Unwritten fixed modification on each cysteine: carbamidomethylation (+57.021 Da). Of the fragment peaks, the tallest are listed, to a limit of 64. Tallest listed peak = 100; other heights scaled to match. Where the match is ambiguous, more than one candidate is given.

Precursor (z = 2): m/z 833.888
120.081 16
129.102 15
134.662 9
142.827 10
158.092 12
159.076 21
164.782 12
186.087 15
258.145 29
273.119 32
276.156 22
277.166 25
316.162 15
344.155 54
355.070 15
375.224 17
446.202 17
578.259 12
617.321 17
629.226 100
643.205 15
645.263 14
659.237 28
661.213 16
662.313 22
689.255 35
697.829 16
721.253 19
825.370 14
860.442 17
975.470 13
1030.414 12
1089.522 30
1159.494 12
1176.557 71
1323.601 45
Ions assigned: 276.156 [y2 +EK], 375.224 [y3 +V], 617.321 [y5 +NQ], 860.442 [y7 +DK], 975.470 [y8 +D], 1089.522 [y9 +N], 1176.557 [y10 +S], 1323.601 [y11 +F], 662.313 [y11++], 697.829 [y12++ +A], 159.076 [b2 +SA], 273.119 [b3 +N], 344.155 [b4 +A], 578.259 [b6 +FS], 129.102 [y1-H2O], 258.145 [y2-H2O], 316.162 [a4], 825.370 [precursor-NH3++], 158.092 [int AN-CO], 186.087 [int AN], 120.081 [imm. F]
Possible sequences:
- SANAFSNDDKNQVEK	99%
PTMs: none
Theoretical neutral mass: 1665.7594 Da
Cleavages seen: 10 of 14
Taxon: Bacillus atrophaeus
Measured neutral mass: 1665.761 Da

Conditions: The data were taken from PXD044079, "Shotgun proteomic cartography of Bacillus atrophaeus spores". The biological material was derived from Bacillus atrophaeus ATCC 9372. Conditions of this sample: strain: ATCC 9372; material: spores; extract: SDS-PAGE single band, trypsin digest. The protease here was trypsin. Which instrument? Q Exactive HF.